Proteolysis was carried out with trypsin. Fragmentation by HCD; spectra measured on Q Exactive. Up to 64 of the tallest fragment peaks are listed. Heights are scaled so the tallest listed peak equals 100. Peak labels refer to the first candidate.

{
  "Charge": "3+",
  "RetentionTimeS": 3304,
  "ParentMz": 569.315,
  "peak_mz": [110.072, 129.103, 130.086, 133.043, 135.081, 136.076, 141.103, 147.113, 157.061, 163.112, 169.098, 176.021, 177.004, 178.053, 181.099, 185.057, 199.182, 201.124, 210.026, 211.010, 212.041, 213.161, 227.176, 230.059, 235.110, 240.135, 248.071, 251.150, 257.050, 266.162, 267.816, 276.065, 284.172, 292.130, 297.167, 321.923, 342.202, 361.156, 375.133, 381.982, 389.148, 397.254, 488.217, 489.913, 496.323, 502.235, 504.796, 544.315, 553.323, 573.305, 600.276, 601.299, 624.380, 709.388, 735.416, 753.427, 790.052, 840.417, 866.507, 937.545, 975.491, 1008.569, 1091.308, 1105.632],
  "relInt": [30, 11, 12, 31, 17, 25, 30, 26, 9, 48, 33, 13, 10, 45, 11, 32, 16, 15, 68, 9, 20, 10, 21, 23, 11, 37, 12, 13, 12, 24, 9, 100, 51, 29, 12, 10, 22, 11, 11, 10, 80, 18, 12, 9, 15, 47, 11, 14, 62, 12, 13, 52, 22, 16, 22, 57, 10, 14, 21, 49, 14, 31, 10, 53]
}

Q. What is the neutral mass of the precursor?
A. Result 1704.923 Da; calc: (m/z − 1.00728) × 3.

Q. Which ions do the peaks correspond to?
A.
276.065  b2
389.148  b3
553.323  y10^2+
753.427  y6
1105.632  y10
601.299  b5
284.172  y2
937.545  y8
502.235  b4
240.135  internal PAA
169.098  internal PA
1008.569  y9
133.043  a1
141.103  internal PA-28
110.072  imm(H)
147.113  y1
266.162  y2-18
735.416  y6-18
342.202  internal DIL
624.380  y5
227.176  internal IL
866.507  y7
397.254  y3
199.182  internal IL-28
496.323  y4
840.417  b8
544.315  y10-18^2+
251.150  internal IH
248.071  a2
573.305  a5
130.086  y1-17
129.103  y1-18
361.156  a3
504.796  y9^2+
213.161  internal LV

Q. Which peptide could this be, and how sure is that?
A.
  C(+57.02)DILVPAAIEQVIHK: 99%

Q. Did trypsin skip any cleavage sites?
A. Count: 0.

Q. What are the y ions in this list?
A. y1, y2, y3, y4, y5, y6, y7, y8, y9 and y10.

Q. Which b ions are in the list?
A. b2, b3, b4, b5 and b8.